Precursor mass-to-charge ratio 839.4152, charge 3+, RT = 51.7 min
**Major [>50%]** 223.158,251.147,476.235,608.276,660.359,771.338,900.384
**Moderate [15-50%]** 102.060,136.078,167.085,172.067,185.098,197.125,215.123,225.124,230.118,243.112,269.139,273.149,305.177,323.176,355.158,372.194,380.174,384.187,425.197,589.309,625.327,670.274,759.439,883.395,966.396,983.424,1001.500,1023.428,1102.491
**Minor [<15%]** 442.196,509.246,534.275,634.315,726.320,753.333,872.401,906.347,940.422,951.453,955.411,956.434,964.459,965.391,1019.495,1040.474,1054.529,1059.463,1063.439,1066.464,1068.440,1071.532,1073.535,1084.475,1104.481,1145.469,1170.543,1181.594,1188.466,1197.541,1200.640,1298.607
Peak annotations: 305.177 -> y3 | 660.359 -> y7 | 759.439 -> y8 | 1200.640 -> y13 | 251.147 -> b2 | 608.276 -> b5 | 771.338 -> b6 | 900.384 -> b7 | 1102.491 -> b9 | 964.459 -> b18 2+ | 230.118 -> y5-NH3 2+ | 1181.594 -> y23-NH3 2+ | 753.333 -> b6-H2O | 983.424 -> b8-H2O | 1084.475 -> b9-H2O | 1197.541 -> b10-H2O | 1298.607 -> b11-H2O | 223.158 -> a2 | 136.078 -> immonium Y
ID: HIENNYETTITQANGAVAIGNSAK 0.90
Modified residues: none | Elemental formula: C106H170N32O39 | Monoisotopic mass: 2515.2303 Da | Matched intensity: 46% | Backbone bonds with an ion: 10 of 23 | Residues the ladder does not order: H1-I2, E3-N5, I10-T11, Q12-A16, I19-N21, S22-K24

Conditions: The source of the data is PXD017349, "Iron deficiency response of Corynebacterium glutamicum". The sample is from Corynebacterium glutamicum ATCC 13032. enzyme=trypsin. The measurements were made on TripleTOF 6600.